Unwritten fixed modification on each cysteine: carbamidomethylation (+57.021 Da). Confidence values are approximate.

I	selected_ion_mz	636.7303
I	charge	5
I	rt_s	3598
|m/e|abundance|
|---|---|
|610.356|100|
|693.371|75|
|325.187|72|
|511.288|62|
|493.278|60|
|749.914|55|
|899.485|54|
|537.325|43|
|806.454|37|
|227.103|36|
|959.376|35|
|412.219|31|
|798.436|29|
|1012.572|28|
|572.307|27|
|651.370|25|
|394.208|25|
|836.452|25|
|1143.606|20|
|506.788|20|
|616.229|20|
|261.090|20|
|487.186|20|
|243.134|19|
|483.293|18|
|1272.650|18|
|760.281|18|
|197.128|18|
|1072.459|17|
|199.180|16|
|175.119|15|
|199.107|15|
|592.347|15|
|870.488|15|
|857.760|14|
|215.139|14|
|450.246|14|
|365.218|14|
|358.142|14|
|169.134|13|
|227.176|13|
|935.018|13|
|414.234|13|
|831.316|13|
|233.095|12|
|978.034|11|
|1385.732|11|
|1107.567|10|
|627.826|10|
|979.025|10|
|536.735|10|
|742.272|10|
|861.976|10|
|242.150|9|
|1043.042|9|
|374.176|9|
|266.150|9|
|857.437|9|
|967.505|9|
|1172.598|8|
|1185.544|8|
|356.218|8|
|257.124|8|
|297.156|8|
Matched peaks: 175.119 (y1); 537.325 (y4); 651.370 (y5); 798.436 (y6); 899.485 (y7); 450.246 (y7++); 1012.572 (y8); 506.788 (y8++); 1143.606 (y9); 572.307 (y9++); 1272.650 (y10); 1385.732 (y11); 693.371 (y11++); 749.914 (y12++); 806.454 (y13++); 870.488 (y14++); 978.034 (y17++); 1172.598 (y20++); 857.437 (y22+++); 197.128 (b2); 325.187 (b3); 412.219 (b4); 511.288 (b5); 610.356 (b6); 836.452 (b8); 627.826 (y10-H2O++); 861.976 (y14-NH3++); 394.208 (b4-H2O); 493.278 (b5-H2O); 592.347 (b6-H2O); 169.134 (a2); 483.293 (a5); 199.107 (internal PE-CO); 199.180 (internal LL-CO); 215.139 (internal LT); 227.103 (internal PE); 227.176 (internal LL); 233.095 (internal EM-CO); 242.150 (internal QL); 243.134 (internal LE); 257.124 (internal GAQ); 261.090 (internal EM); 356.218 (internal LLE); 358.142 (internal PEM); 374.176 (internal LEM); 414.234 (internal VQSV); 487.186 (internal PEME); 616.229 (internal PEMEE)
Putative IDs:
  PVQSVVPEMEESGAQLLLEMLTFNPHKR [confident]
PTMs: none
Elemental formula: C140H227N37O43S2
Calculated monoisotopic mass: 3178.6155 Da
Precursor error: -0.1 ppm
Bonds covered: 19 of 27

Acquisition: The analysed material came from Homo sapiens. Protein digestion was performed with trypsin. Fragmentation method: HCD.